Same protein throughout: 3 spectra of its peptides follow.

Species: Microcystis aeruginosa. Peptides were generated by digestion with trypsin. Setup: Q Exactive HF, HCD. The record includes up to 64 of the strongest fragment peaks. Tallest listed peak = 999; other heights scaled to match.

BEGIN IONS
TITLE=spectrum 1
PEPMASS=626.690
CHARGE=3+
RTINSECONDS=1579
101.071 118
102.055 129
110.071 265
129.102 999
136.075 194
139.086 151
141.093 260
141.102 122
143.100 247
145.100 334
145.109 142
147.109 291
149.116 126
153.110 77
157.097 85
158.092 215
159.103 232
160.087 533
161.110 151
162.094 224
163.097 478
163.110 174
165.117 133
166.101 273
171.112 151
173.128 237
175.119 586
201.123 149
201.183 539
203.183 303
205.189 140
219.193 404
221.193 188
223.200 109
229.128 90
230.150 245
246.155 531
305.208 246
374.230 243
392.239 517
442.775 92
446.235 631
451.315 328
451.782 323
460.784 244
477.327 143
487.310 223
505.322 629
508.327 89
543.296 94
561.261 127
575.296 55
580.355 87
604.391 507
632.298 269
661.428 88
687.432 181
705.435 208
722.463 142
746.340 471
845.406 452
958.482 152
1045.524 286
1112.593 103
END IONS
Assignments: 175.119 is y1; 246.155 is y2; 446.235 is y4; 561.261 is y5; 632.298 is y6; 746.340 is y7; 845.406 is y8; 1045.524 is y10; 201.123 is b2; 460.784 is b6²⁺; 158.092 is y1-NH3; 229.128 is y2-NH3; 451.782 is b6-H2O²⁺; 508.327 is b7-H2O²⁺; 173.128 is a2; 102.055 is immonium E
Best candidate: SIVTK(+304.21)SIVNADAEAR
Probability correct: 99%

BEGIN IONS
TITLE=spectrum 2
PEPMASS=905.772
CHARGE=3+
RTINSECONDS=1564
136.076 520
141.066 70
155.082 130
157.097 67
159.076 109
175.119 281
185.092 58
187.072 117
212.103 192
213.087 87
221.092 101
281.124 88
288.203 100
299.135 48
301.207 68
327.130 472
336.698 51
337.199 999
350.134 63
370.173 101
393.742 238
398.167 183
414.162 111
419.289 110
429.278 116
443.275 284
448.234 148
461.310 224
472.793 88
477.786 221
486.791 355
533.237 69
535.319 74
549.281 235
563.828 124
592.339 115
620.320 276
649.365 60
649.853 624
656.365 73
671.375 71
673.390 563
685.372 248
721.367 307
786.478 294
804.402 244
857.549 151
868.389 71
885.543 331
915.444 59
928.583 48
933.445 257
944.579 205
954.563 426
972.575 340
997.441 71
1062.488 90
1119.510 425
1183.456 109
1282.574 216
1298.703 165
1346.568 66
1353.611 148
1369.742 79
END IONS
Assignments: 175.119 is y1; 288.203 is y2; 448.234 is y3; 549.281 is y4; 620.320 is y5; 721.367 is y6; 997.441 is y8; 1346.568 is y11; 461.310 is b1; 673.390 is b3; 337.199 is b3²⁺; 786.478 is b4; 393.742 is b4²⁺; 885.543 is b5; 443.275 is b5²⁺; 972.575 is b6; 486.791 is b6²⁺; 535.319 is b7²⁺; 563.828 is b8²⁺; 592.339 is b9²⁺; 1298.703 is b10; 649.853 is b10²⁺; 1369.742 is b11; 685.372 is b11²⁺; 804.402 is y7-CH4SO; 933.445 is y8-CH4SO; 1062.488 is y9-CH4SO; 1119.510 is y10-CH4SO; 1282.574 is y11-CH4SO; 1353.611 is y12-CH4SO; 656.365 is b3-NH3; 954.563 is b6-H2O; 477.786 is b6-H2O²⁺; 915.444 is b15-H2O²⁺; 857.549 is a5; 944.579 is a6; 155.082 is internal PG; 157.097 is internal SP-CO; 159.076 is internal N(+0.98)A-CO; 185.092 is internal SP; 187.072 is internal N(+0.98)A; 212.103 is internal PGG; 213.087 is internal PD; 221.092 is internal YG; 299.135 is internal SPGG; 327.130 is internal PGGN(+0.98); 350.134 is internal N(+0.98)AY; 398.167 is internal PGGN(+0.98)A; 136.076 is immonium Y
Best candidate: (+304.21)-RPDIVSPGGN(+0.98)AYGEEM(+15.99)TATC(+57.02)LR
Probability correct: 99%

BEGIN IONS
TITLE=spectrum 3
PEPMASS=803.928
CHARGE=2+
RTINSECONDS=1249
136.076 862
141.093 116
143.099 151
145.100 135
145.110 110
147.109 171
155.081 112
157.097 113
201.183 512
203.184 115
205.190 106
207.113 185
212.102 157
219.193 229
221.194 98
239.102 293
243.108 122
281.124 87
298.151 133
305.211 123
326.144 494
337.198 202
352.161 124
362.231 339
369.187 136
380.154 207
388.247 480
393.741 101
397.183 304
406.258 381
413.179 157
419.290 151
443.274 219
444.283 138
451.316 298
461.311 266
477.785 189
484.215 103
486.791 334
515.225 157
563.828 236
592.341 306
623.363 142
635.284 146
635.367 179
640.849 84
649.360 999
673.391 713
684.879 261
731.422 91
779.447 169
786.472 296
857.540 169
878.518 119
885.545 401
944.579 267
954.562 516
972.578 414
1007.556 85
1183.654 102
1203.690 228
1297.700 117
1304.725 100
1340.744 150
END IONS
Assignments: 239.102 is y2; 635.284 is y7; 461.311 is b1; 673.391 is b3; 786.472 is b4; 885.545 is b5; 972.578 is b6; 486.791 is b6²⁺; 563.828 is b8²⁺; 592.341 is b9²⁺; 1297.700 is b10; 649.360 is b10²⁺; 684.879 is b11²⁺; 954.562 is b6-H2O; 477.785 is b6-H2O²⁺; 640.849 is b10-NH3²⁺; 944.579 is a6; 155.081 is internal PG; 212.102 is internal PGG; 243.108 is internal GNA; 326.144 is internal PGGN; 397.183 is internal PGGNA; 136.076 is immonium Y; 305.211 is cleaved tag
Best candidate: (+304.21)-RPDIVSPGGNAYG
Probability correct: 99%

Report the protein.
Allophycocyanin alpha chain (apcA, B0JRU9).

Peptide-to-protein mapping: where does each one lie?
SIVTKSIVNADAEAR (2-16), RPDIVSPGGNAYG (62-74), RPDIVSPGGNAYGEEMTATCLR (62-83).

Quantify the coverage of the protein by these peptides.
37 of the 161 residues, or 23%.